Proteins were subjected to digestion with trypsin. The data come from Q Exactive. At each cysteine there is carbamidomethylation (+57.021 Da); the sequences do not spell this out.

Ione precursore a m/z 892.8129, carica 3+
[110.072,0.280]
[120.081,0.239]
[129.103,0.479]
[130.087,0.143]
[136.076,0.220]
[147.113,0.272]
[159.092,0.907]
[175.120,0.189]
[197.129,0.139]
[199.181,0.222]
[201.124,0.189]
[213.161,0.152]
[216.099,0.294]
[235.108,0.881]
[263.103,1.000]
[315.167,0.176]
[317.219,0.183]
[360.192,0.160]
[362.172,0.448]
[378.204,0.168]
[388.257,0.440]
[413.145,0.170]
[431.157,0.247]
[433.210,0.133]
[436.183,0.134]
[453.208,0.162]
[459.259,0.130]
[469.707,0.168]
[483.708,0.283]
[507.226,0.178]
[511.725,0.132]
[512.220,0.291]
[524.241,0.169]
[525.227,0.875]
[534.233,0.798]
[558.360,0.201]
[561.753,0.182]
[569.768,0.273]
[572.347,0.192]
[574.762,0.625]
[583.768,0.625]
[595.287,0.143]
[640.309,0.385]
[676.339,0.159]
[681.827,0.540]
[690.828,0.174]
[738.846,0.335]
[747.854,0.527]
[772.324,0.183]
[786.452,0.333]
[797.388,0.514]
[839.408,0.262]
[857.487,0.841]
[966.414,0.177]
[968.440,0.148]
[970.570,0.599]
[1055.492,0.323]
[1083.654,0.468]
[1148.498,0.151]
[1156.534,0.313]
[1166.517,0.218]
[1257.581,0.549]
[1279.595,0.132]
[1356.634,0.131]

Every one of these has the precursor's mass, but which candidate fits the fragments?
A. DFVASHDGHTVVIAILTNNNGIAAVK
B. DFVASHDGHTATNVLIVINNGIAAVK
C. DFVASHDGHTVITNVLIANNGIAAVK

C - DFVASHDGHTVITNVLIANNGIAAVK.

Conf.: high, 99%
Assignments: {"y1+ +K": 147.113, "y3+ +AV": 317.219, "y4+ +A": 388.257, "y6+ +GI": 558.360, "y8+ +NN": 786.452, "y9+ +A": 857.487, "y10+ +I": 970.570, "y11+ +L": 1083.654, "b2+ +DF": 263.103, "b3+ +V": 362.172, "b4+ +A": 433.210, "b7+ +SHD": 772.324, "b9+ +GH": 966.414, "b9++": 483.708, "b10++ +T": 534.233, "b11+ +V": 1166.517, "b11++": 583.768, "b12++ +I": 640.309, "b13++ +T": 690.828, "b14++ +N": 747.854, "b15++ +V": 797.388, "y1-H2O+": 129.103, "y1-NH3+": 130.087, "b10-H2O++": 525.227, "b11-H2O++": 574.762, "b13-H2O++": 681.827, "b14-H2O++": 738.846, "a2+": 235.108, "int TV": 201.124, "int VI": 213.161, "int TN": 216.099, "int TNV": 315.167, "immonium H": 110.072, "immonium F": 120.081}